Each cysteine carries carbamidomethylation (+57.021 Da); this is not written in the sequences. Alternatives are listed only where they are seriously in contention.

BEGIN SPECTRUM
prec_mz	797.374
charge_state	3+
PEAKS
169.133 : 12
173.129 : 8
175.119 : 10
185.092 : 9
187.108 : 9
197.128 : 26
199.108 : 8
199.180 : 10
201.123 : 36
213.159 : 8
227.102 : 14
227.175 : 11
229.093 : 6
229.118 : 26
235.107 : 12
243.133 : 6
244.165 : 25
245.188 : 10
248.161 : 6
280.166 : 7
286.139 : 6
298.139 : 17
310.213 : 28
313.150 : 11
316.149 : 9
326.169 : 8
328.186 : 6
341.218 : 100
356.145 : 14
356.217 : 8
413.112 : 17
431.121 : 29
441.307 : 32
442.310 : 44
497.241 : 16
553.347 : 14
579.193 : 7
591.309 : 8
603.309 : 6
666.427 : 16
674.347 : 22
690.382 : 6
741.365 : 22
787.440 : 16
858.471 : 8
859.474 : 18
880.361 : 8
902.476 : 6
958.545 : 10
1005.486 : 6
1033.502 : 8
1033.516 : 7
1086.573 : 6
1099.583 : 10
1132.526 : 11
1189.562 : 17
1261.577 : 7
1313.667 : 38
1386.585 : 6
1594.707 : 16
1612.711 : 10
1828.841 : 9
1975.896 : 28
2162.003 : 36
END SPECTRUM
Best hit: VESVFETLVEDSPEEESTLTK + a sodium ion in place of a proton (+21.982 Da) (site open)
Assignment confidence: 40%
Alternative assignments: none
Observed mass: 2389.100 Da
Peak annotations:
| m/z | ion |
|---|---|
| 201.123 | a2 |
| 2162.003 | y19 |
| 1975.896 | y17 |
| 229.118 | b2 |
| 298.139 | b3-H2O |
| 316.149 | b3 |
| 1828.841 | y16 |
| 1386.585 | y12 |
| 248.161 | y2 |

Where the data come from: The specimen is from Mus musculus. Experimental condition: strain: NOD; material: pancreatic islets. Proteolysis: trypsin. For these measurements the instrument was timsTOF. Multiply charged fragments may be listed at their singly charged m/z, since the data were charge-deconvoluted.